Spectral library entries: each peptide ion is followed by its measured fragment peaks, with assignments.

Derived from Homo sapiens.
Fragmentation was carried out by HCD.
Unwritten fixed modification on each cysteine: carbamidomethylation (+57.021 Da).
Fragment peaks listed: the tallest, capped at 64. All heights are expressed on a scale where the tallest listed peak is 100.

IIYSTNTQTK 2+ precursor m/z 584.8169
84.0452 | 34% (imm(Q-NH3)); 84.0816 | 21% (imm(K-NH3)); 86.0972 | 100% (imm(L/I)); 87.0562 | 2% (imm(N)); 101.0717 | 7% (imm(Q)); 102.0556 | 17%; 110.0719 | 9%; 120.0816 | 3%; 126.0553 | 4%; 129.0659 | 3%
129.1026 | 30% (y1-H2O); 130.0502 | 11%; 130.0867 | 7% (y1-NH3); 136.0513 | 7%; 136.0760 | 25% (imm(Y)); 138.0555 | 6%; 147.0765 | 5%; 147.1129 | 9% (y1); 157.0973 | 1%; 168.0657 | 3%
171.1134 | 2%; 173.1289 | 3%; 183.1498 | 2%; 184.1705 | 3%; 185.0917 | 3%; 186.0763 | 1%; 195.1136 | 1%; 199.0711 | 3%; 199.1808 | 89% (a2); 204.0865 | 4%
213.1240 | 1%; 213.1605 | 2%; 217.0829 | 4%; 223.1083 | 4% (int(YS-CO)); 227.1757 | 31% (b2); 240.1346 | 2%; 241.0824 | 6%; 244.1656 | 3%; 248.1613 | 4% (y2); 249.0985 | 1%
249.1604 | 4%; 251.1031 | 3% (int(YS)); 296.1268 | 1%; 337.6772 | 3% (y6-H2O++); 359.1924 | 1% (y3-NH3); 376.2206 | 3% (y3); 401.1837 | 2%; 460.2404 | 3% (y4-NH3); 461.9553 | 3%; 462.2927 | 3%
477.2708 | 5% (b4); 521.3308 | 4%; 591.3088 | 3% (y5); 692.3539 | 9% (b6); 708.3468 | 5%; 724.4182 | 1%; 761.3873 | 2% (y7-H2O); 779.3916 | 22% (y7); 800.4558 | 1%; 804.4850 | 2%
924.4413 | 7% (y8-H2O); 925.4191 | 4% (y8-NH3); 942.4536 | 62% (y8); 1055.5496 | 5% (y9)
Chance of being right: 0.99

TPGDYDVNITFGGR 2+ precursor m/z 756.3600
105.8730 | 6%; 110.0711 | 43%; 115.0870 | 8%; 120.0806 | 62% (imm(F)); 129.1028 | 36%; 130.0653 | 11%; 130.0863 | 8%; 136.0754 | 55% (imm(Y)); 147.1125 | 12%; 155.0816 | 9% (int(PG))
159.0915 | 7%; 171.1122 | 55% (a2); 173.1286 | 24%; 175.1196 | 36% (y1); 175.6839 | 6%; 183.1497 | 9%; 185.0925 | 7%; 197.1281 | 8% (int(IT-H2O)); 199.1072 | 12% (b2); 199.1798 | 8%
201.1237 | 23%; 213.0878 | 9%; 215.1400 | 9% (int(IT)); 228.1345 | 12% (a3); 232.1400 | 7% (y2); 233.1638 | 7%; 238.1184 | 12% (b3-H2O); 251.1046 | 7% (int(DY-CO)); 256.1294 | 9% (b3); 270.1098 | 41% (int(PGD))
276.7213 | 7%; 279.0980 | 7% (int(DY)); 288.2033 | 8%; 289.1630 | 15% (y3); 340.1718 | 7%; 346.1773 | 11%; 354.2148 | 12%; 355.2082 | 7%; 371.1558 | 14% (b4); 433.1779 | 7%
436.2311 | 13% (y4); 493.2443 | 10%; 511.2586 | 8%; 537.2762 | 46% (y5); 548.1987 | 27% (int(PGDYD)); 584.2933 | 7%; 649.2402 | 10% (b6); 650.3499 | 29% (y6); 651.3315 | 8%; 705.8348 | 100% (y13++)
721.3616 | 14%; 739.3973 | 25%; 747.3525 | 22% (precursor-H2O++); 764.4003 | 68% (y7); 849.4179 | 12%; 856.4711 | 9%; 863.4738 | 56% (y8); 899.4904 | 8%; 978.4960 | 68% (y9); 1000.5259 | 13%
1141.5692 | 41% (y10); 1256.5979 | 26% (y11); 1313.6085 | 51% (y12); 1322.9279 | 9%
Chance of being right: 0.99

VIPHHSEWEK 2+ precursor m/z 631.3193
110.0720 | 8% (imm(H)); 120.0812 | 2%; 129.1027 | 4% (y1-H2O); 130.0865 | 3% (y1-NH3); 133.3647 | 1%; 147.1130 | 9% (y1); 157.6283 | 1%; 159.0921 | 2% (imm(W)); 166.0612 | 9%; 185.1655 | 33% (a2)
207.1237 | 3% (int(PH-CO)); 211.5299 | 1%; 213.1598 | 7% (b2); 235.0962 | 2%; 235.1193 | 47% (int(PH)); 258.1461 | 3% (y2-H2O); 276.1558 | 4% (y2); 294.8259 | 2%; 354.1385 | 3% (int(HSE)); 372.1783 | 4% (int(PHH))
408.1881 | 7% (y6++); 459.1994 | 3%; 462.2360 | 4% (y3); 467.7120 | 3% (y7-H2O++); 476.7178 | 38% (y7++); 481.7088 | 26%; 516.2386 | 12% (y8-H2O++); 522.2095 | 2%; 525.2451 | 100% (y8++); 540.2194 | 3% (int(HSEW))
588.2554 | 3% (int(PHHSE)); 589.2507 | 2%; 591.2790 | 3% (y4); 669.2635 | 8%; 678.3083 | 21% (y5); 774.3283 | 8% (int(PHHSEW)); 775.3219 | 4%; 797.3600 | 3% (y6-H2O); 813.2809 | 2%; 815.3696 | 56% (y6)
903.3768 | 11%; 921.3851 | 2%; 946.2266 | 2%; 952.4318 | 12% (y7); 1049.4858 | 44% (y8)
Chance of being right: 0.99

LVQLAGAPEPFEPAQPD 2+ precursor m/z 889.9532
186.1243 | 2%; 231.0984 | 100% (y2); 242.1493 | 2% (int(QL)); 297.1570 | 23% (int(PAQ)); 313.1886 | 1% (int(QLA)); 341.1465 | 3% (y3-H2O); 341.2195 | 4% (b3); 342.1314 | 2% (y3-NH3); 359.1560 | 3% (y3); 374.1731 | 3% (int(EPF))
408.1910 | 2%; 412.2556 | 2% (int(VQLA)); 424.2187 | 1%; 426.1986 | 2% (int(EPAQ)); 454.3068 | 3% (b4); 480.3262 | 2%; 497.3446 | 2% (a5); 510.2187 | 1% (y5-NH3); 525.3419 | 7% (b5); 527.2484 | 20% (y5)
537.3049 | 3%; 540.3158 | 3%; 582.3630 | 3% (b6); 600.2686 | 8% (int(PEPFE)); 608.3798 | 2%; 625.4073 | 3% (a7); 635.3892 | 2% (b7-H2O); 636.3749 | 3% (b7-NH3); 653.4008 | 26% (b7); 656.2924 | 3% (y6)
670.3218 | 7% (int(PFEPAQ)); 728.3276 | 2%; 748.7847 | 2%; 768.3625 | 3%; 785.3906 | 2%; 879.5025 | 9% (b9); 896.4155 | 16%; 900.4109 | 8% (y8); 968.4502 | 1%; 1024.4805 | 3%
1025.4747 | 4%; 1123.6162 | 4% (b11); 1126.5101 | 19% (y10); 1177.5688 | 2%; 1252.6591 | 16% (b12); 1253.6638 | 16% (b12 M+1); 1254.6482 | 5%; 1255.5837 | 3%; 1326.6047 | 2%; 1420.7386 | 3% (b14)
1421.7565 | 4%; 1530.8007 | 2% (b15-H2O); 1531.8031 | 3% (b15-NH3); 1548.8169 | 13% (b15); 1549.8119 | 26%
Chance of being right: 0.99

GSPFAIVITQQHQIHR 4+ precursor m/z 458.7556
110.0722 | 10% (imm(H)); 117.0667 | 16% (a2); 119.0824 | 7%; 120.0816 | 12% (imm(F)); 145.0615 | 19% (b2); 157.1347 | 6% (int(AI-CO)); 175.1198 | 32% (y1); 185.1294 | 9% (int(AI)); 185.1656 | 14% (int(IV-CO)); 195.0775 | 5%
213.1604 | 8% (int(IV)); 217.1347 | 47% (int(PF-CO)); 219.1137 | 8% (int(FA)); 230.1149 | 13% (int(TQ)); 245.1296 | 41% (int(PF)); 284.1984 | 7% (int(AIV)); 312.1795 | 27% (y2); 316.1671 | 66% (int(PFA)); 332.1984 | 6% (int(FAI)); 345.6951 | 11% (y5++)
358.1730 | 5% (int(TQQ)); 377.1570 | 4%; 400.7188 | 9%; 401.2136 | 14% (y6-NH3++); 401.2579 | 16%; 409.7240 | 4% (y6++); 425.2642 | 21% (y3); 429.2520 | 41% (int(PFAI)); 442.2118 | 11% (b5-H2O); 456.2345 | 6%
464.7493 | 17%; 465.2439 | 29% (y7-NH3++); 473.7542 | 9% (y7++); 497.7556 | 10%; 500.3269 | 4%; 515.2744 | 10% (y8-H2O++); 515.7691 | 13% (y8-NH3++); 524.2786 | 100% (y8++); 528.3217 | 25% (int(PFAIV)); 529.3364 | 7%
553.3233 | 33% (y4); 555.2925 | 11% (b6-H2O); 563.3167 | 4% (y14+++); 571.8158 | 10% (y9-H2O++); 573.3065 | 10% (b6); 580.8206 | 53% (y9++); 621.3498 | 6% (y10-H2O++); 623.2906 | 4%; 630.3558 | 27% (y10++); 672.3773 | 6% (b7)
673.3705 | 5%; 686.8951 | 7% (y11++); 687.3993 | 8% (y11++ M+1); 690.3826 | 46% (y5); 722.4153 | 15% (y12++); 722.9169 | 15% (y12++ M+1); 736.3792 | 8%; 795.9490 | 6% (y13++); 796.4525 | 8% (y13++ M+1); 801.4194 | 7% (y6-NH3)
818.4424 | 32% (y6); 946.5004 | 13% (y7); 1047.5477 | 19% (y8); 1160.6296 | 9% (y9)
Chance of being right: 0.99

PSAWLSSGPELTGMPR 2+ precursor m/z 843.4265
167.0827 | 7% (b2-H2O); 175.1206 | 7% (y1); 185.0934 | 9% (b2); 185.1302 | 3%; 199.1826 | 17%; 211.1460 | 3%; 226.0838 | 10%; 227.1773 | 4%; 238.1201 | 25% (b3-H2O); 243.1108 | 10%
244.0943 | 11%; 256.1314 | 26% (b3); 258.1249 | 4% (int(AW)); 272.1743 | 16% (y2); 294.9539 | 7%; 329.1469 | 4% (int(SSGP)); 340.1892 | 11% (int(PEL)); 341.2229 | 13%; 342.1806 | 3%; 345.1552 | 3%
357.1781 | 8%; 414.2162 | 23% (a4); 442.2127 | 27% (b4); 453.2769 | 4%; 460.2448 | 8%; 499.2555 | 3%; 527.3018 | 11% (a5); 537.2888 | 4% (b5-H2O); 555.2957 | 15% (b5); 561.2889 | 9% (y5)
609.8324 | 15%; 623.3162 | 3%; 638.3060 | 10%; 649.2986 | 8%; 674.3708 | 4% (y6); 694.3593 | 14%; 807.4412 | 12%; 878.4755 | 11%; 900.4676 | 25% (y8); 943.0097 | 4%
946.0089 | 3%; 949.5182 | 8%; 957.4866 | 32% (y9); 958.5523 | 24%; 959.0673 | 21%; 1008.1083 | 4%; 1015.5928 | 10%; 1020.5333 | 4%; 1025.5813 | 8%; 1044.5216 | 36% (y10)
1121.5945 | 4%; 1129.6340 | 4%; 1131.5555 | 100% (y11); 1139.6219 | 3%; 1218.6613 | 71%; 1244.6431 | 44% (y12); 1244.9026 | 3%; 1253.6132 | 4%; 1335.7515 | 20%; 1347.7006 | 7%
1430.7256 | 12% (y13); 1461.7335 | 13%; 1501.7745 | 4%; 1588.7815 | 4% (y15)
Chance of being right: 0.99